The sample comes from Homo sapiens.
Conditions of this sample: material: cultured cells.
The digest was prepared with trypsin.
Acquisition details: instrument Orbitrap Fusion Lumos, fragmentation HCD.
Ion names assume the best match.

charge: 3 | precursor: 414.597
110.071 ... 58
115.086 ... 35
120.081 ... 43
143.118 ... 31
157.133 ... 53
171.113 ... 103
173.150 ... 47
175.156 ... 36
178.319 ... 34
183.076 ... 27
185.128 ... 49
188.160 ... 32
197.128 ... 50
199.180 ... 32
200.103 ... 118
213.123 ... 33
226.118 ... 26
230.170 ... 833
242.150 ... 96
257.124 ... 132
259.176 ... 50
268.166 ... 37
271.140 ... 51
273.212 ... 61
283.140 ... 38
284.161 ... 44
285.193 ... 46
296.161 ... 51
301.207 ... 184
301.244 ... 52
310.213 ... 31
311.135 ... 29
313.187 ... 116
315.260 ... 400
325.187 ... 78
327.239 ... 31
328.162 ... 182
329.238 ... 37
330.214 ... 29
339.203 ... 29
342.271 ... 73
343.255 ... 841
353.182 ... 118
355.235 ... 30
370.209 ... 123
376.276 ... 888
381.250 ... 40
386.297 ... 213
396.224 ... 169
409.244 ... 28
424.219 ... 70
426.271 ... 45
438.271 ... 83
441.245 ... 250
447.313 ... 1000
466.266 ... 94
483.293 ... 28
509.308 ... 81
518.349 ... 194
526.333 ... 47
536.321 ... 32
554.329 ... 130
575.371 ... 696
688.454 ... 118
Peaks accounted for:
376.276 y1 +K[+229.1629]
447.313 y2 +A
518.349 y3 +A
575.371 y4 +G
688.454 y5 +L
171.113 b2 +LG
242.150 b3 +A
370.209 b4 +Q
441.245 b5 +A
554.329 b6 +L
353.182 b4-NH3
424.219 b5-NH3
536.321 b6-H2O
143.118 a2
526.333 a6
157.133 int AL-CO
185.128 int AL
200.103 int AQ
257.124 int GAQ
271.140 int AQA
313.187 int QAL
328.162 int GAQA
355.235 int ALLG
426.271 int QALL
230.170 tag ion
Best candidate: LGAQALLGAAK[+229.1629]
P(correct): 99%
Formula: C53[13C]4H101N14[15N]O15
Share of listed intensity explained: 62%
Bond coverage: 9 of 10
Measured neutral mass: 1240.769 Da